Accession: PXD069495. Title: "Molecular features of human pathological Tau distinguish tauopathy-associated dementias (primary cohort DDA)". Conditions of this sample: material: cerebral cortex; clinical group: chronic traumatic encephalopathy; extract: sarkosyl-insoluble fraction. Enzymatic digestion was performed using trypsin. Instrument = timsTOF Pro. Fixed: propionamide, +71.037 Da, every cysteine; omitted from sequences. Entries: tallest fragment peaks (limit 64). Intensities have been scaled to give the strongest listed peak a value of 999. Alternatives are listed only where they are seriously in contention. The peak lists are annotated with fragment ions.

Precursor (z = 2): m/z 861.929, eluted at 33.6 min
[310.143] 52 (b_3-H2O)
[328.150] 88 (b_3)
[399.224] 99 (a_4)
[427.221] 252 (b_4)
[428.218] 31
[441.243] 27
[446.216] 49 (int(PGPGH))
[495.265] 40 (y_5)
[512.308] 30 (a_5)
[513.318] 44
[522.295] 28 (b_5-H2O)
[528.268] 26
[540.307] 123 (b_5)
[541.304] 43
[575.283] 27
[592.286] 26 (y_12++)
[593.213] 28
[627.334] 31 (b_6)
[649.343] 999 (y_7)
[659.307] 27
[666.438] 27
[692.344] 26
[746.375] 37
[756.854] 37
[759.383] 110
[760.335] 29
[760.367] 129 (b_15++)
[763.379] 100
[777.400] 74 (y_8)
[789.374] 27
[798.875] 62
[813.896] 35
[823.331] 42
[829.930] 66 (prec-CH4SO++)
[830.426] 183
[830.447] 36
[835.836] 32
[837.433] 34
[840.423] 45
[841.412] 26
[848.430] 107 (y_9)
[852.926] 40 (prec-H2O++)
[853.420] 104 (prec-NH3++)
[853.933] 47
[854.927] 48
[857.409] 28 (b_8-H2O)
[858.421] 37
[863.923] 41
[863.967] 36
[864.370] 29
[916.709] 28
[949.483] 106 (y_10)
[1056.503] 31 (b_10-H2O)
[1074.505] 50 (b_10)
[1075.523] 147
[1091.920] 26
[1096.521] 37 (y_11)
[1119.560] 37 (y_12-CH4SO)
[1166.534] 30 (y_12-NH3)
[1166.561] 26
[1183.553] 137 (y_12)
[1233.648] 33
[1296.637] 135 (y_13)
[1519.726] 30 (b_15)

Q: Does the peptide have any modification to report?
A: Modified: yes (oxidation on M7).

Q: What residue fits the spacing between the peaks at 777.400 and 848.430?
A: Gap of 71.030 observed, consistent with residue mass 71.037 for alanine (A).

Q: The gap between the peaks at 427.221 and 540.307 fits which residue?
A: Peak-to-peak difference 113.086; matches leucine or isoleucine (L/I), residue mass 113.084.

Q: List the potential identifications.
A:
* PTEVLSM[Oxidation]TAQPGPGHGK (0.99)

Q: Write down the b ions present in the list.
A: b3, b4, b5, b6, b10 and b15.